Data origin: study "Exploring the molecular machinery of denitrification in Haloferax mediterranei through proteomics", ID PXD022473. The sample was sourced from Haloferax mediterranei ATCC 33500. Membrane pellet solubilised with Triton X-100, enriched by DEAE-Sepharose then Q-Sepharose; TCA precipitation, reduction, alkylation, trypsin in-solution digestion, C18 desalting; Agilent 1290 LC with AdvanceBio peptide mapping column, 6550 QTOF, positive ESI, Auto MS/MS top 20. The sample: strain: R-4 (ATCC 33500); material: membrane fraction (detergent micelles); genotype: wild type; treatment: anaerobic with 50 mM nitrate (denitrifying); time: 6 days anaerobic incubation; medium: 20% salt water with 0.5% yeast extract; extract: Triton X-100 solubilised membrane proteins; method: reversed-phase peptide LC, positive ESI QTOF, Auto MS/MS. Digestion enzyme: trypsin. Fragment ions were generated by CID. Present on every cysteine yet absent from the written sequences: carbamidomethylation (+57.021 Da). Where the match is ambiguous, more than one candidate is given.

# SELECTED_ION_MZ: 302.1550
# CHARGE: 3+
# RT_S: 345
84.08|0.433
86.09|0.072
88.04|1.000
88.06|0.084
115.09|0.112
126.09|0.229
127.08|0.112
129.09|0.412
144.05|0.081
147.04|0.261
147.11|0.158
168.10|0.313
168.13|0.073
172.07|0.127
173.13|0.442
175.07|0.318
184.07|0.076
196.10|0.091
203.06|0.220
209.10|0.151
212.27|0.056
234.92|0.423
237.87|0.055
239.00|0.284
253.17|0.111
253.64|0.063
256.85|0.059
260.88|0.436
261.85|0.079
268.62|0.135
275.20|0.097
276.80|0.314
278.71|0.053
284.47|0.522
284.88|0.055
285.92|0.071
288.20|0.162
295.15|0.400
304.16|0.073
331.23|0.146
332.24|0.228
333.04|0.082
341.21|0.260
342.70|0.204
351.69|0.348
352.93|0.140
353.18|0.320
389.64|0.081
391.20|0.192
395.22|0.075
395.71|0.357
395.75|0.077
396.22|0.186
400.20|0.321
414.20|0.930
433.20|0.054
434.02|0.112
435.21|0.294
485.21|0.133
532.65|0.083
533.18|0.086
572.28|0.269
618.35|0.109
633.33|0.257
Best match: DSLREER - 99%
Theoretical neutral mass: 903.4410 Da
Matched intensity: 23%
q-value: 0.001
Order taken from the database: none
Ions assigned:
* 86.09 = immonium L/I
* 88.04 = a1
* 88.06 = y1²⁺
* 175.07 = a2
* 203.06 = b2
* 295.15 = y4²⁺
* 304.16 = y2
* 342.70 = y5-H2O²⁺
* 351.69 = y5²⁺
* 395.22 = y6²⁺
* 433.20 = y3
* 572.28 = y4-NH3